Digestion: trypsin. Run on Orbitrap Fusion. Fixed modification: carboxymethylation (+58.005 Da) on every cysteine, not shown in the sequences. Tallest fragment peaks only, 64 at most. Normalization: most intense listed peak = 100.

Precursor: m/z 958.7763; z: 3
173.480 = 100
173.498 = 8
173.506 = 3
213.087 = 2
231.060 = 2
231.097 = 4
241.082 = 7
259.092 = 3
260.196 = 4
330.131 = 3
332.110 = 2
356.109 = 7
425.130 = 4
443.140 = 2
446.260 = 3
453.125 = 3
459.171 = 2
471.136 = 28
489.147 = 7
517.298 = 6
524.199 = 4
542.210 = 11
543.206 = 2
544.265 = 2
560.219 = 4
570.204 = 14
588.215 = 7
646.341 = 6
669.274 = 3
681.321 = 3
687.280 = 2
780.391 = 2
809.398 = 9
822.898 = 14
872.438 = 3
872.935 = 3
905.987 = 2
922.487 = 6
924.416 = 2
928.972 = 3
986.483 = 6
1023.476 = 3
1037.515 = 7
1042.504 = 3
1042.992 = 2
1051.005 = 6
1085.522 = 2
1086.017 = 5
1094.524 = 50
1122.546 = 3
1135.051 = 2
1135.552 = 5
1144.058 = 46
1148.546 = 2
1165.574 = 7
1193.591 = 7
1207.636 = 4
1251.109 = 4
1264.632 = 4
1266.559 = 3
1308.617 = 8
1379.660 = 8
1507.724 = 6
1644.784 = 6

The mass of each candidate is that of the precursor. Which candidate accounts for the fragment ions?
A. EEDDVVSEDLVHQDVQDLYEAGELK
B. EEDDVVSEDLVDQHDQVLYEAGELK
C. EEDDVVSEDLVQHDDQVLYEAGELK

A fits best.

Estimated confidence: very high, 99%
Peak assignments:
260.20  y2
446.26  y4
517.30  y5
646.34  y6
809.40  y7
922.49  y8
1037.52  y9
1165.57  y10
1264.63  y11
1379.66  y12
1507.72  y13
1644.78  y14
822.90  y14²⁺
872.44  y15²⁺
928.97  y16²⁺
986.48  y17²⁺
1051.01  y18²⁺
1094.52  y19²⁺
1144.06  y20²⁺
1193.59  y21²⁺
1251.11  y22²⁺
1308.62  y23²⁺
259.09  b2
489.15  b4
588.22  b5
687.28  b6
1148.55  y10-NH3
1085.52  y19-H2O²⁺
1086.02  y19-NH3²⁺
1135.05  y20-H2O²⁺
1135.55  y20-NH3²⁺
241.08  b2-H2O
356.11  b3-H2O
471.14  b4-H2O
570.20  b5-H2O
669.27  b6-H2O
231.10  a2
560.22  a5
231.06  int DD
330.13  int DDV
332.11  int SED
459.17  int EDDV
872.94  y15²⁺ M+1